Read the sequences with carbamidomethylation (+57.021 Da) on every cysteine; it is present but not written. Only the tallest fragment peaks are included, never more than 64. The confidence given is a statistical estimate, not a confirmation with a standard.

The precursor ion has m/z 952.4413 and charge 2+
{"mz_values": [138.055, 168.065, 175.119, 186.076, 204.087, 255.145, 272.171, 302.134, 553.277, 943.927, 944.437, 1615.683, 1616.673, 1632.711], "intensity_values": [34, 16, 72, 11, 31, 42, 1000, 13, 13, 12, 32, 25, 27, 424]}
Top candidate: [+42.0106]-M[+15.9949]SEAALTPAFEEPEAPR
ID confidence: toss-up
Other candidates: -
Observed mass: 1902.868 Da
Peak identities: 175.12 is y1, 255.15 is y2-NH3, 272.17 is y2, 943.93 is parent-NH3^2+, 1632.71 is b15

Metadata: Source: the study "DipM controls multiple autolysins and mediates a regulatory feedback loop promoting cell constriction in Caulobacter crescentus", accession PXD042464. Taxon: Caulobacter vibrioides. The study maps protein interaction partners of the cell-division regulator DipM and its autolysin targets in Caulobacter crescentus by crosslinking co-immunoprecipitation and mass spectrometry. These runs belong to the SdpA-FLAG bait experiment, in which the FLAG-tagged lytic transglycosylase SdpA is compared with an untagged SdpA control strain. Formaldehyde-crosslinked cells grown in M2G with xylose were lysed (French press, Triton X-100), anti-FLAG magnetic bead pull-down, on-bead trypsin digestion, C18 cleanup, LC-MS/MS on Q Exactive Plus. The protease used was trypsin. How were the spectra acquired? On Q Exactive Plus, using HCD.